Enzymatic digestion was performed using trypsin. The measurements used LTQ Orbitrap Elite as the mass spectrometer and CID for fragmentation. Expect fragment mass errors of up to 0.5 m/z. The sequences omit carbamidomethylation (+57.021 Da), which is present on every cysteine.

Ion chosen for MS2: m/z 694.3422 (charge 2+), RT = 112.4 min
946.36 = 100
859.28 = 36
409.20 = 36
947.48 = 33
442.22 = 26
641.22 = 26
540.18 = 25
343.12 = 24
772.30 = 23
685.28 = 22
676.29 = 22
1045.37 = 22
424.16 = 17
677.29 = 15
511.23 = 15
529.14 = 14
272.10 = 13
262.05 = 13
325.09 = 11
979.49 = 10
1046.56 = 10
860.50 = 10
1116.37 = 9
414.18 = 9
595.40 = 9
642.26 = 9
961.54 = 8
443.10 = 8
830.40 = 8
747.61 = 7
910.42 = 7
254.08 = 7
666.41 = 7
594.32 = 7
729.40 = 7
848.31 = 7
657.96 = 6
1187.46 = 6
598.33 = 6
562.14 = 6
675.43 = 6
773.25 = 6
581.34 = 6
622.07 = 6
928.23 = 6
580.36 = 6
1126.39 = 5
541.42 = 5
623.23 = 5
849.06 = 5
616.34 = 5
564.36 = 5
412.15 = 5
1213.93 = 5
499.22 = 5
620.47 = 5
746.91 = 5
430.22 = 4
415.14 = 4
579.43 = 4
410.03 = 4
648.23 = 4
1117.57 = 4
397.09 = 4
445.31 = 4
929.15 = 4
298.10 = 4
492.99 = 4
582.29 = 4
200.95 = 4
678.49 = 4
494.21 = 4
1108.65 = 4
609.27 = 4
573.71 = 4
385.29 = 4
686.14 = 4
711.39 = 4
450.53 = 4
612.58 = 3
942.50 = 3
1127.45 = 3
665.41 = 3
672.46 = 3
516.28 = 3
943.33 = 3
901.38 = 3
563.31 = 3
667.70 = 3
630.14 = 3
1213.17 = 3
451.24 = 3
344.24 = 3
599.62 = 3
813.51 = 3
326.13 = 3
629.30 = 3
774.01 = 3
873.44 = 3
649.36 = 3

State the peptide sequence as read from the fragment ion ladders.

A neutral mass of 1386.670 Da follows from the precursor at m/z 694.3422 with charge 2+.

y-ion ladder, read starting at the C-terminus, from H2O plus a proton (19.018):
y2 262.05: +243.03 = a gap, perhaps D + K/Q, or E + N, or G + W, or R + S
y3 409.20: +147.15 = F
y4 540.18: +130.98 = M
y5 641.22: +101.04 = T
y6 772.30: +131.08 = M
y7 859.28: +86.98 = S
y8 946.36: +87.08 = S
y9 1045.37: +99.01 = V
y10 1116.37: +71.00 = A
y11 1187.46: +71.09 = A
The last y ion falls 200.22 short of MH+, which corresponds to a gap, perhaps A + E, or L/I + S, or T + V

Starting from a proton (1.007), the b series reads from the N-terminus:
b? 272.10: +271.09 = a gap, perhaps D + R
b? 343.12: +71.02 = A
b? 442.22: +99.10 = V
b? 529.14: +86.92 = S
b? 616.34: +87.20 = S
b? 848.31: +231.97 = a gap, perhaps M + T
b? 979.49: +131.18 = M
b? 1126.39: +146.90 = F
Between the last b ion and the whole peptide (MH+ - H2O): 243.28 = a gap, perhaps D + K/Q, or E + N, or G + W, or R + S

So far the sequence reads [200.22 Da]AAVSSMTMF[243.03 Da], with masses in place of the unread parts.

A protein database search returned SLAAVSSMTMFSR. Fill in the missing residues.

Gap 200.22 -> SL (200.116)
Gap 243.03 -> SR (243.133)
Calculated mass 1386.664 Da; observed 1386.670 Da.

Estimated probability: 99%
Explained peaks:
254.08 → b3-18
262.05 → y2
272.10 → b3
325.09 → b4-18
343.12 → b4
409.20 → y3
410.03 → y3 iso1
414.18 → a5
424.16 → b5-18
442.22 → b5
443.10 → b5 iso1
511.23 → b6-18
529.14 → b6
540.18 → y4
598.33 → b7-18
616.34 → b7
641.22 → y5
642.26 → y5 iso1
685.28 → p-18(2+)
772.30 → y6
773.25 → y6 iso1
830.40 → b9-18
848.31 → b9
859.28 → y7
946.36 → y8
947.48 → y8 iso1
979.49 → b10
1045.37 → y9
1046.56 → y9 iso1
1116.37 → y10
1117.57 → y10 iso1
1126.39 → b11
1127.45 → b11 iso1
1187.46 → y11